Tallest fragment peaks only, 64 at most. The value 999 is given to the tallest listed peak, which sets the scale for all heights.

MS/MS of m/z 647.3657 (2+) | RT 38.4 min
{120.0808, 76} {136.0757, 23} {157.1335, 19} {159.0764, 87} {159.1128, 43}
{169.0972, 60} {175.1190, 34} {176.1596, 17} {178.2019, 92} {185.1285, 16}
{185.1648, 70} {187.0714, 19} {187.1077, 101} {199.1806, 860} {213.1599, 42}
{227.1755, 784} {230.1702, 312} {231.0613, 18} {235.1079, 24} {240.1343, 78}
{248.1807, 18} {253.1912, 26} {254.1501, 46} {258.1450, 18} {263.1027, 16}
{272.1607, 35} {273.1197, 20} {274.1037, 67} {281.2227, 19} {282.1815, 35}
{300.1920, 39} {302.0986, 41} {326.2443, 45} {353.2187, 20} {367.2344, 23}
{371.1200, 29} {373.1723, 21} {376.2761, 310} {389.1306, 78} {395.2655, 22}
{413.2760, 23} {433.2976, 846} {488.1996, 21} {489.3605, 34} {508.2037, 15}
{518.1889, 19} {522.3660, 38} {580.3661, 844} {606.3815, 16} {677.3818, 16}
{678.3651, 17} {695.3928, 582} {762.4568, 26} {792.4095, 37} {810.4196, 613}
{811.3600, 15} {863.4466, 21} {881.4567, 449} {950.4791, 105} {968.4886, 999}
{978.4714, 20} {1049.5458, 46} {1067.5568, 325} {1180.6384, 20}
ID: LLVSADDFGK(tmt), probability 99%
Mods: a TMT 6/10/11-plex tag on K10 | Precursor mass error: -0.8 ppm | Intensity explained: 93% | Backbone bonds with an ion: 9 of 9 | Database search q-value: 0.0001 | Source protein: Echinoderm microtubule-associated protein-like 2 (Eml2, Q7TNG5) | Neutral mass: 1292.717 Da | Order not shown by the fragments: none
Marked peaks:
* 968.4886 = y(7)+
* 199.1806 = a(2)+
* 433.2976 = y(2)+
* 580.3661 = y(3)+
* 227.1755 = b(2)+
* 810.4196 = y(5)+
* 695.3928 = y(4)+
* 881.4567 = y(6)+
* 1067.5568 = y(8)+
* 230.1702 = cleaved tag
* 376.2761 = y(1)+
* 950.4791 = y(7)-H2O+
* 187.1077 = int. VS
* 159.0764 = int. SA
* 389.1306 = int. SADD
* 240.1343 = int. VSA-H2O
* 120.0808 = immonium F
* 185.1648 = int. LV-CO
* 274.1037 = int. SAD
* 169.0972 = int. VS-H2O
* 1049.5458 = y(8)-H2O+
* 326.2443 = b(3)+
* 159.1128 = int. VS-CO
* 213.1599 = int. LV
* 302.0986 = int. ADD
* 300.1920 = int. LVS
* 792.4095 = y(5)-H2O+
* 282.1815 = int. LVS-H2O
* 235.1079 = int. DF-CO
* 413.2760 = b(4)+
* 395.2655 = b(4)-H2O+
* 373.1723 = int. VSAD
* 863.4466 = y(6)-H2O+
* 1180.6384 = y(9)+
* 187.0714 = int. AD
* 231.0613 = int. DD
* 258.1450 = int. VSA
* 678.3651 = y(4)-NH3+
* 263.1027 = int. DF
* 677.3818 = y(4)-H2O+

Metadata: Species sampled: Mus musculus. The sample: run type: fraction series; material: liver; genotype: Hlcs floxed; time: 24 h fasted; tmt mix: eGFP-injected control and iCre-injected Hlcs liver knockout; fraction: 1. enzyme=trypsin. Which instrument and fragmentation? Orbitrap Fusion Lumos and HCD.